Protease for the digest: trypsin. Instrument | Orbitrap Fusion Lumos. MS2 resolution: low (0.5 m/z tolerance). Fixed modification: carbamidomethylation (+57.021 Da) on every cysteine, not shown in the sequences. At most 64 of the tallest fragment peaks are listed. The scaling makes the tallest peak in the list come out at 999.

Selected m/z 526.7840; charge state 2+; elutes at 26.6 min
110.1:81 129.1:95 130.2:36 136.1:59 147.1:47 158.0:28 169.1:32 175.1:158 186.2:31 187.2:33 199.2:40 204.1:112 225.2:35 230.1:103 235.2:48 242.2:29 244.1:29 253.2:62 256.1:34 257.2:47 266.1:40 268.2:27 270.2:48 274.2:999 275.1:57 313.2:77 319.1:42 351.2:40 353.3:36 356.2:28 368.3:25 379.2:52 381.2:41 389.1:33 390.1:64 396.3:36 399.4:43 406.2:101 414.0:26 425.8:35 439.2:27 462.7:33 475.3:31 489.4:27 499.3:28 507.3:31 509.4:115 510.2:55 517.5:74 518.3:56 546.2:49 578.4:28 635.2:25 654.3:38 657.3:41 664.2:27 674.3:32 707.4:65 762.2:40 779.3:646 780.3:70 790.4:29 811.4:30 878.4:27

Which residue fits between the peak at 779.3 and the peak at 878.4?
The two peaks differ by 99.1; this matches valine (V), residue mass 99.1.

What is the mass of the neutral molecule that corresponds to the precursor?
1051.553 Da; that is (m/z − 1.00728) times 2.

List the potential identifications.
  LREHGADVR, probability 0.99

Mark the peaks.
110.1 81 imm(H)
129.1 95 unknown
130.2 36 unknown
136.1 59 unknown
147.1 47 unknown
158.0 28 unknown
169.1 32 unknown
175.1 158 y1
186.2 31 unknown
187.2 33 unknown
199.2 40 unknown
204.1 112 unknown
225.2 35 unknown
230.1 103 unknown
235.2 48 unknown
242.2 29 a2
244.1 29 unknown
253.2 62 b2-NH3
256.1 34 unknown
257.2 47 y2-NH3
266.1 40 unknown
268.2 27 unknown
270.2 48 b2
274.2 999 y2
275.1 57 unknown
313.2 77 unknown
319.1 42 unknown
351.2 40 unknown
353.3 36 unknown
356.2 28 unknown
368.3 25 unknown
379.2 52 unknown
381.2 41 b3-H2O
389.1 33 unknown
390.1 64 unknown
396.3 36 unknown
399.4 43 unknown
406.2 101 unknown
414.0 26 unknown
425.8 35 unknown
439.2 27 unknown
462.7 33 unknown
475.3 31 unknown
489.4 27 unknown
499.3 28 y5-H2O
507.3 31 unknown
509.4 115 unknown
510.2 55 unknown
517.5 74 unknown
518.3 56 unknown
546.2 49 unknown
578.4 28 unknown
635.2 25 unknown
654.3 38 y6
657.3 41 unknown
664.2 27 unknown
674.3 32 unknown
707.4 65 unknown
762.2 40 unknown
779.3 646 b7
780.3 70 b7 13C
790.4 29 unknown
811.4 30 unknown
878.4 27 b8

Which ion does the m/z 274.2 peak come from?
m/z 274.2 is due to y2, that is, the last 2 residues (VR), charge 1+.